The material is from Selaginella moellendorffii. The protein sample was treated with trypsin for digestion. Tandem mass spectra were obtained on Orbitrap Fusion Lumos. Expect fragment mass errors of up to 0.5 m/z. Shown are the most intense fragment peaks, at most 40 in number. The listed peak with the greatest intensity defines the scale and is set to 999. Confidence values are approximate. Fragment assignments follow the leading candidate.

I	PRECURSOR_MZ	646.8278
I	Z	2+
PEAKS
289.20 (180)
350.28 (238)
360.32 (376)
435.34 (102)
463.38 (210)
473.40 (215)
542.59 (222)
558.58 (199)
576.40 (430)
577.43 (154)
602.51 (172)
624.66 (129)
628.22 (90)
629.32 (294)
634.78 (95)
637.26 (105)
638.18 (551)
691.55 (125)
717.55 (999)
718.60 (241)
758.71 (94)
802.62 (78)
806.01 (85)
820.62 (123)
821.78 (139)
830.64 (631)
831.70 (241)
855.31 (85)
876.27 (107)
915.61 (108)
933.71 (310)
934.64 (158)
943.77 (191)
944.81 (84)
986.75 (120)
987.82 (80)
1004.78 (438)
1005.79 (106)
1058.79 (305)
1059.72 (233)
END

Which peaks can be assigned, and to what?
* 289.20 = y2
* 360.32 = y3
* 473.40 = y4
* 602.51 = y5
* 717.55 = y6
* 830.64 = y7
* 943.77 = y8
* 1058.79 = y9
* 350.28 = b3
* 463.38 = b4
* 576.40 = b5
* 691.55 = b6
* 820.62 = b7
* 933.71 = b8
* 1004.78 = b9
* 558.58 = b5-H2O
* 802.62 = b7-H2O
* 915.61 = b8-H2O
* 986.75 = b9-H2O
* 435.34 = a4
* 638.18 = p-H2O++
* 577.43 = b5 13C
* 718.60 = y6 13C
* 831.70 = y7 13C
* 934.64 = b8 13C
* 944.81 = y8 13C
* 987.82 = b9-H2O 13C
* 1005.79 = b9 13C
* 1059.72 = y9 13C

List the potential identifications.
SFDLLDEIANR - almost certain

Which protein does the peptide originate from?
Uncharacterized protein CR88-2 (CR88-2, D8TAK0), residues 490 to 500 (not unique: other genes encoding it, 1).

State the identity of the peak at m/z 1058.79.
The identity of the m/z 1058.79 peak is y9: the last 9 residues (DLLDEIANR), charge 1+.

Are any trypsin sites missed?
There are none.